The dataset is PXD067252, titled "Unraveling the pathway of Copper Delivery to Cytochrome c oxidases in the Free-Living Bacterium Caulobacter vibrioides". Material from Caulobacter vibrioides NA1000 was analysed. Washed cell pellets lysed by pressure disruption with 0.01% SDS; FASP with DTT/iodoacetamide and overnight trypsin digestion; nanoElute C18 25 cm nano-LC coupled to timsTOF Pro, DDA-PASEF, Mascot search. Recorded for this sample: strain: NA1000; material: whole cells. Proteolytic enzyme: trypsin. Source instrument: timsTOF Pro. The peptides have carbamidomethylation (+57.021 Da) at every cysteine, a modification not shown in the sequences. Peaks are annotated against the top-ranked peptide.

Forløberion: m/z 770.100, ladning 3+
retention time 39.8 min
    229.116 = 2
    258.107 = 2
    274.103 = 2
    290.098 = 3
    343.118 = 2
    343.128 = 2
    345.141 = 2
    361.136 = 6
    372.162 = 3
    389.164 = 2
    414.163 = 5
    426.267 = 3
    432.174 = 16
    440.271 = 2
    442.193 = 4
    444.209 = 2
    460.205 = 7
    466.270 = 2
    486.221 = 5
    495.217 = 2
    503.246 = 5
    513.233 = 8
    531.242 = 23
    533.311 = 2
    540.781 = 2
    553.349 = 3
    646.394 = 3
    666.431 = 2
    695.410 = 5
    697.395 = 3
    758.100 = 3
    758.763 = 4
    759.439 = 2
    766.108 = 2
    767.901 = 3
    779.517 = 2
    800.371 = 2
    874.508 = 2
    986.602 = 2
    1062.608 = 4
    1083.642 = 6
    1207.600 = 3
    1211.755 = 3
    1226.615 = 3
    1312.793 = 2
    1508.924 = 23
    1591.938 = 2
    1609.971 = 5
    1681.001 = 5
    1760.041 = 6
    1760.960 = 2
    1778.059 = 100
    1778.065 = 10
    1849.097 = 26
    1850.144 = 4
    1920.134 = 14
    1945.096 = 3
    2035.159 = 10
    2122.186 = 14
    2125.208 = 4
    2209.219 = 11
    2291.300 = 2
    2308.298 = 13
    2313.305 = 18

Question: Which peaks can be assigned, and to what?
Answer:
258.107: int(DAA)
274.103: int(SDA)
290.098: int(SSD)
345.141: int(SDAA)
361.136: int(SSDA)
389.164: b4
442.193: b5-H2O
460.205: b5
466.270: int(PATPV)
503.246: a6
513.233: b6-H2O
531.242: b6
533.311: y5
646.394: y6
800.371: b9
986.602: y9
1083.642: y10
1211.755: y11
1312.793: y12
1508.924: y14
1591.938: y15-H2O
1609.971: y15
1681.001: y16
1760.041: y17-H2O
1778.059: y17
1849.097: y18
1920.134: y19
2035.159: y20
2122.186: y21
2209.219: y22
2308.298: precursor

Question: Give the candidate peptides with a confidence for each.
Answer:
  VSSDAAPATPVTKPLINLSGLTR (prob. 0.99)

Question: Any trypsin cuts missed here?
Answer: None.

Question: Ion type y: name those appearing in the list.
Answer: y5, y6, y9, y10, y11, y12, y14, y15, y16, y17, y18, y19, y20, y21 and y22.